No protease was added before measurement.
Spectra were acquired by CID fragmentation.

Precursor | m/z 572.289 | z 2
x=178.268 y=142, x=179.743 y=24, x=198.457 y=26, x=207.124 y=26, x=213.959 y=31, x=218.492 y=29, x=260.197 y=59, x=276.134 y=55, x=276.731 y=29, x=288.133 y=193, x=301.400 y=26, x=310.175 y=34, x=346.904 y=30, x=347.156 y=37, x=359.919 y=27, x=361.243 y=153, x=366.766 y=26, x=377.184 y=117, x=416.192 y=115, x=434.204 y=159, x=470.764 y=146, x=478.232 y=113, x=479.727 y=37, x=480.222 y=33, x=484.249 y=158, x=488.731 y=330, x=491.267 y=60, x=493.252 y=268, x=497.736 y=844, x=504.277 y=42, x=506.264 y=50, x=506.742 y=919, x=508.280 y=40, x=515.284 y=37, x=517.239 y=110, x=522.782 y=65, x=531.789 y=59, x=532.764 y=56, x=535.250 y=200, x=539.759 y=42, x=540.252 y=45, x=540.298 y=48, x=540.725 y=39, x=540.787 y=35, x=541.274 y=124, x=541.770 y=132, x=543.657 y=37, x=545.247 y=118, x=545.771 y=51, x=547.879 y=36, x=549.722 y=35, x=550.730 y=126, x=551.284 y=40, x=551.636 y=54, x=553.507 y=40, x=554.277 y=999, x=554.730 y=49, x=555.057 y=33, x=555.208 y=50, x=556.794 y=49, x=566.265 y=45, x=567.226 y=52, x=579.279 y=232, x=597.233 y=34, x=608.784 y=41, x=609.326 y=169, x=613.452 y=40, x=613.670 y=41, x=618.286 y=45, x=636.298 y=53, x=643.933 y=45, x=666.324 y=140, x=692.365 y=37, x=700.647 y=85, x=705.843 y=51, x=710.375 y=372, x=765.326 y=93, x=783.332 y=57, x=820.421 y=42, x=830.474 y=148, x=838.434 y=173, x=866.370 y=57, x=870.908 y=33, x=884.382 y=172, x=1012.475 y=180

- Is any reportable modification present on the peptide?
  Yes, this peptide has oxidation on M7.

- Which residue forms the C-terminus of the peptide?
  Leucine or isoleucine (L/I).

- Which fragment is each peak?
  y2 +KL at 260.197, y3 +T at 361.243, y4 +M[Oxidation] at 508.280, y5 +T at 609.326, y6 +T at 710.375, y7 +Q at 838.434, y8(2+) +F at 493.252, b4 at 434.204, b5 +T at 535.250, b6 +T at 636.298, b7 +M[Oxidation] at 783.332, b8 +T at 884.382, b9 +K at 1012.475, b9(2+) at 506.742, y6-H2O at 692.365, y7-H2O at 820.421, y8-H2O(2+) at 484.249, b3-H2O at 288.133, b4-H2O at 416.192, b5-H2O at 517.239, b6-H2O at 618.286, b7-H2O at 765.326, b8-H2O at 866.370, b9-H2O(2+) at 497.736, internal FQ at 276.134, internal TFQ at 377.184, internal TFQT at 478.232

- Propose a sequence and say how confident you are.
  GTFQTTM[Oxidation]TKL (99%)

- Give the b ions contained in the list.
  b4, b5, b6, b7, b8 and b9.

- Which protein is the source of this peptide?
  Copine-3 (CPNE3, O75131), residues 227 to 236.